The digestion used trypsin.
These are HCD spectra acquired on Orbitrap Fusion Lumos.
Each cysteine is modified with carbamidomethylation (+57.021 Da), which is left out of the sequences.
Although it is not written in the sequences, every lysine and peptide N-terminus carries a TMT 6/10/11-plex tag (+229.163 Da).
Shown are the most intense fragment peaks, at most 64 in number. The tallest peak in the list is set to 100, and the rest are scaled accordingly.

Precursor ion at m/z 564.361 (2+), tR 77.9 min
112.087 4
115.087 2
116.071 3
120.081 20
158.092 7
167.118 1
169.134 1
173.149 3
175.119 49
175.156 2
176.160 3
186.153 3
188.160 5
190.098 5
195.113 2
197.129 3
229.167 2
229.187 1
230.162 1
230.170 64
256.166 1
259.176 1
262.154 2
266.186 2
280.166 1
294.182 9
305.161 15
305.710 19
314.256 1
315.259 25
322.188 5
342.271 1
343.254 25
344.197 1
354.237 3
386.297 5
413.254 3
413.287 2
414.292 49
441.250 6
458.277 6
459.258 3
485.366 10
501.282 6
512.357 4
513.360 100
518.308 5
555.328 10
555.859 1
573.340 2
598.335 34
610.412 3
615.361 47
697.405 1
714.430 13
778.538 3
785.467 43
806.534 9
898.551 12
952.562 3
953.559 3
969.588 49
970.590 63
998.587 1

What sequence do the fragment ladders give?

The 2+ precursor ion, m/z 564.361, has neutral mass 1126.707 Da.

Reading the y ions from the C-terminus, with water plus a proton (19.018) as the start:
y1 175.119: +156.101 = R
y2 322.188: +147.069 = F
y4 518.308: +196.120 = maybe P + V; order not shown
y5 615.361: +97.053 = P
y6 714.430: +99.069 = V
y7 785.467: +71.037 = A
Spacing between the final y ion and MH+: 342.25 = L/I with the terminal +229.16

b series from the N-terminal end, starting value H+ (1.007):
b1 343.254: +342.247 = L/I with the terminal +229.16
b2 414.292: +71.038 = A
b3 513.360: +99.068 = V
b4 610.412: +97.052 = P
b6 806.534: +196.122 = maybe P + V; order not shown
Taking water and the last b ion from MH+ leaves 303.17 = maybe F + R; order not shown

So far the sequence reads LAVP<gap 196.122>FR, with masses in place of the unread parts. L is written for L/I.

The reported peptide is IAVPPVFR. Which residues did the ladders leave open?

The gap of 196.122 is PV, calculated 196.121.
Whole peptide: calculated 1126.707 Da, measured 1126.707.

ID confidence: very high
Peak labels: 112.087 = immonium R-NH3, 120.081 = immonium F, 158.092 = y1-NH3, 167.118 = internal PP-CO, 169.134 = internal VP-CO, 175.119 = y1, 195.113 = internal PP, 197.129 = internal VP, 230.170 = whole tag, 294.182 = internal VPP, 305.161 = y2-NH3, 315.259 = a1, 322.188 = y2, 343.254 = b1, 344.197 = internal PVF, 386.297 = a2, 414.292 = b2, 441.250 = internal PPVF, 485.366 = a3, 501.282 = y4-NH3, 513.360 = b3, 518.308 = y4, 598.335 = y5-NH3, 610.412 = b4, 615.361 = y5, 697.405 = y6-NH3, 714.430 = y6, 778.538 = a6, 785.467 = y7, 806.534 = b6